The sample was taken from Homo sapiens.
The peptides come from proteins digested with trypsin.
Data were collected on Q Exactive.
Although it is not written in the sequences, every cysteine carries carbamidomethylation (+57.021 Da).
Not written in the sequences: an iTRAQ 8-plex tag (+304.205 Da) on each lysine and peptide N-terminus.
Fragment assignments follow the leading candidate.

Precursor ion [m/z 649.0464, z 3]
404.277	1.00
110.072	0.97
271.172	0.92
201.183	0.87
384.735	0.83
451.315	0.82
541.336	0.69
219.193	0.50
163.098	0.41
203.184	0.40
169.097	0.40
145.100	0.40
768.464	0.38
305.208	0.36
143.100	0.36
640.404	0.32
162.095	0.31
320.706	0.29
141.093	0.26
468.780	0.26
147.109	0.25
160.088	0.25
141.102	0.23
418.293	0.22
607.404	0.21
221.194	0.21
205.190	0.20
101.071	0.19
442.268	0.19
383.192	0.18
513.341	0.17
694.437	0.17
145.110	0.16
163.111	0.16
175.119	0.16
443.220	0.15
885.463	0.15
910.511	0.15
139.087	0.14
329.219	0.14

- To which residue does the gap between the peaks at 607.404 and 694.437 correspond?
  Gap 87.033: serine (S), residue mass 87.032.

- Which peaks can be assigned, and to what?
  m/z 451.32: y1
m/z 607.40: y3
m/z 694.44: y4
m/z 910.51: y6
m/z 404.28: b1
m/z 541.34: b2
m/z 271.17: b2(2+)
m/z 640.40: b3
m/z 320.71: b3(2+)
m/z 768.46: b4
m/z 384.74: b4(2+)
m/z 468.78: b6(2+)
m/z 513.34: a2
m/z 141.10: int(PA-CO)
m/z 169.10: int(PA)
m/z 383.19: int(PAVD)
m/z 101.07: immonium Q
m/z 110.07: immonium H
m/z 305.21: tag ion

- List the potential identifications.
  VHVQPAVDTSGVK (confident)

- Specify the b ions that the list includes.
  b1, b2, b3, b4 and b6.